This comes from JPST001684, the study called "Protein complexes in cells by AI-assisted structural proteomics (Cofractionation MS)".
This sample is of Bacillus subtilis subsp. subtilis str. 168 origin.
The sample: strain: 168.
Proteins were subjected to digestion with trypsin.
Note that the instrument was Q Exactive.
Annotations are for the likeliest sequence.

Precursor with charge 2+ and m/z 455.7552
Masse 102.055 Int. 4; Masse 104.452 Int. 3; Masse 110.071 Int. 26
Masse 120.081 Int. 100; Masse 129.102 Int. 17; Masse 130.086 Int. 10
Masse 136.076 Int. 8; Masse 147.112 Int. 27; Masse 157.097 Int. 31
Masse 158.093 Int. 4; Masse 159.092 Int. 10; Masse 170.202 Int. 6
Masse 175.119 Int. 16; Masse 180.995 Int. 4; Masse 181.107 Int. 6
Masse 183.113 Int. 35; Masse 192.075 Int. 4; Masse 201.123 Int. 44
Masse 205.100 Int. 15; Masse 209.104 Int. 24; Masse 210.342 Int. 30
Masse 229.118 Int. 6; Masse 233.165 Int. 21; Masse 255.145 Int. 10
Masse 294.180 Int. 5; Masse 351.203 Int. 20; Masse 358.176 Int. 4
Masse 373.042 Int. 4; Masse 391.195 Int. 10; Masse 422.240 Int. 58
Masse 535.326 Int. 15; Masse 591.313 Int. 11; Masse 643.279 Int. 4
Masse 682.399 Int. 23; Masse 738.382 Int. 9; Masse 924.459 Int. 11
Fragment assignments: 102.055 -> a1, 120.081 -> imm F, 129.102 -> y1-H2O, 130.086 -> y1-NH3, 147.112 -> y1, 201.123 -> a2, 229.118 -> b2, 294.180 -> y2, 351.203 -> y3, 358.176 -> b3-H2O, 422.240 -> y4, 535.326 -> y5, 682.399 -> y6
Candidate peptides:
- EVFIAGFK, confident, 99%
Precursor error: -0.2 ppm; Explained intensity: 53%; Bonds covered: 6 of 7; Source protein: UPF0603 protein YdjH (ydjH, O35004); Organism: Bacillus subtilis